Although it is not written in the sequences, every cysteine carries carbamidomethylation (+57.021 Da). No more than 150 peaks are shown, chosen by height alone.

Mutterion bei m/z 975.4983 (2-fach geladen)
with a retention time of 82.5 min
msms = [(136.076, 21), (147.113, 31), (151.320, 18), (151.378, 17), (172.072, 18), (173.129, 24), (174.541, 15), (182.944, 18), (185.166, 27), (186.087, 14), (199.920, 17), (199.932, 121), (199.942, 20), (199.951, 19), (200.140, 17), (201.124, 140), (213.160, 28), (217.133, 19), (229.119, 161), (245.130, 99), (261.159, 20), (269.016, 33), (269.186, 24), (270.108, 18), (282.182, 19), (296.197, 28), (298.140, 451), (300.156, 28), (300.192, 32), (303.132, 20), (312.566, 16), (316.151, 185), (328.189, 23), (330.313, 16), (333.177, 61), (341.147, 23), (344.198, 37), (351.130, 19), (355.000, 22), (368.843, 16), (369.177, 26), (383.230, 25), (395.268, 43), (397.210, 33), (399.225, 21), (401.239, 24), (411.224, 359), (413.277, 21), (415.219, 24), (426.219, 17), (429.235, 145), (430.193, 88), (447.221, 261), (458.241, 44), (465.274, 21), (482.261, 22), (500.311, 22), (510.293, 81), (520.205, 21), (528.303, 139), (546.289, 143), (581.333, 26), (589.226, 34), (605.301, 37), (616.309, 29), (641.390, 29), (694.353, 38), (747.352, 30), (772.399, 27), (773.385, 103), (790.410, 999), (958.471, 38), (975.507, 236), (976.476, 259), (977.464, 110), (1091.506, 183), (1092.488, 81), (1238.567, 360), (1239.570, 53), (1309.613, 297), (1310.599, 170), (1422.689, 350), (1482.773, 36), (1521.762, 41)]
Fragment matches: 147.113 = y1, 333.177 = y3, 447.221 = y4, 546.289 = y5, 790.410 = y7, 1091.506 = y10, 1238.567 = y11, 1309.613 = y12, 1422.689 = y13, 1521.762 = y14, 229.119 = b2, 316.151 = b3, 429.235 = b4, 528.303 = b5, 641.390 = b6, 430.193 = y4-NH3, 772.399 = y7-H2O, 773.385 = y7-NH3, 958.471 = y9-H2O, 298.140 = b3-H2O, 411.224 = b4-H2O, 510.293 = b5-H2O, 201.124 = a2, 401.239 = a4, 500.311 = a5, 172.072 = NG internal, 185.166 = LV-CO internal, 213.160 = LV internal, 217.133 = PF-CO internal, 245.130 = PF internal, 282.182 = SLV-H2O internal, 300.192 = SLV internal, 344.198 = PFV internal, 413.277 = LSLV internal, 458.241 = PFVN internal, 1239.570 = y11 isotope
Peptide: DLSLVLAFDGEPFVNGEK
Certainty: very high, 99%
Mods: none
Explained intensity: 72%
Bonds covered: 12 of 17
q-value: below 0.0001
Precursor neutral mass: 1948.982 Da
Residues whose order the peaks leave open: D1-L2, D9-E11, P12-F13, G16-E17

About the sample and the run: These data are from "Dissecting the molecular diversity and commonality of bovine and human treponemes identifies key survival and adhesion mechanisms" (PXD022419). Sample conditions: organism: Treponema phagedenis; material: cell pellet. Digestion enzyme: trypsin. Acquired on Q Exactive.